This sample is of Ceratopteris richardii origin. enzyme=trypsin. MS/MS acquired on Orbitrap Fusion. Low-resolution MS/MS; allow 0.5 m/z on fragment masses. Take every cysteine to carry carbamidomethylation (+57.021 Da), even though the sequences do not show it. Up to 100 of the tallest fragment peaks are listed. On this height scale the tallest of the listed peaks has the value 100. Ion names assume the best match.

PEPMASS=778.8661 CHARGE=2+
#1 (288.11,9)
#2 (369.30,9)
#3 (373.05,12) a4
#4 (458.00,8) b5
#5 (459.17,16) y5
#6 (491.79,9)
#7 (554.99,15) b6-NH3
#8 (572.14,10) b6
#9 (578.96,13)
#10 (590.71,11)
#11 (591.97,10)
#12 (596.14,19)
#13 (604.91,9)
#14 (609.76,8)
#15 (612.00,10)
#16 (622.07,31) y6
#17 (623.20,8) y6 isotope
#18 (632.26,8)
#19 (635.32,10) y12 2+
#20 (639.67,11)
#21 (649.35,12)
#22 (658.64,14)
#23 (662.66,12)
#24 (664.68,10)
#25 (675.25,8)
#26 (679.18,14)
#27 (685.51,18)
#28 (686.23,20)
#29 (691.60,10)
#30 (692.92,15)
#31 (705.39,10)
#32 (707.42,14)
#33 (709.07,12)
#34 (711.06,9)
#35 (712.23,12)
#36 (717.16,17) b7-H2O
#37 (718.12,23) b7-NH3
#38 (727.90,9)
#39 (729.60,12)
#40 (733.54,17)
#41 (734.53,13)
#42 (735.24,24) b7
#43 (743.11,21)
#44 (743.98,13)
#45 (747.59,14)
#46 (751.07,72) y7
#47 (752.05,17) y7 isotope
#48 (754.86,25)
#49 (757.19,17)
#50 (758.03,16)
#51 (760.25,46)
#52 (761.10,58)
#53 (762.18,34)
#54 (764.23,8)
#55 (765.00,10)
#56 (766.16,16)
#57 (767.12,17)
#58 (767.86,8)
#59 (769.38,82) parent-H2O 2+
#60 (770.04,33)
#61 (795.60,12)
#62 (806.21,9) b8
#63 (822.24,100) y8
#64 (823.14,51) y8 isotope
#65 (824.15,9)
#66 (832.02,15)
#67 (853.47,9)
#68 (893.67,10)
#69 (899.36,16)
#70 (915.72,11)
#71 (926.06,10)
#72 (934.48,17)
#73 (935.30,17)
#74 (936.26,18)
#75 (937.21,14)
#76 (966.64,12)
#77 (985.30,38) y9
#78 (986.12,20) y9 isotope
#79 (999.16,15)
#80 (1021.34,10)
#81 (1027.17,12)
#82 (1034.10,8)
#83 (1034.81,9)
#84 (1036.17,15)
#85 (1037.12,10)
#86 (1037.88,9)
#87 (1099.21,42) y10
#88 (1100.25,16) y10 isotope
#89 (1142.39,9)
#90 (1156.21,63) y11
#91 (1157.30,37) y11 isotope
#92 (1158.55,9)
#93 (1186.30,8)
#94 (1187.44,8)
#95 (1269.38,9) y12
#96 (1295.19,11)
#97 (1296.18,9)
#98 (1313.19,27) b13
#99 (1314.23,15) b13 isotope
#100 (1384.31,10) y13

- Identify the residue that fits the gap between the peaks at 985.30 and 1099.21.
  Taking the difference yields 113.91, in agreement with asparagine (N), residue mass 114.04.

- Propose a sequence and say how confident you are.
  1. ATDLGNYAEYSGAPK, 0.99

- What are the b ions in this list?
  b5, b6, b7, b8 and b13.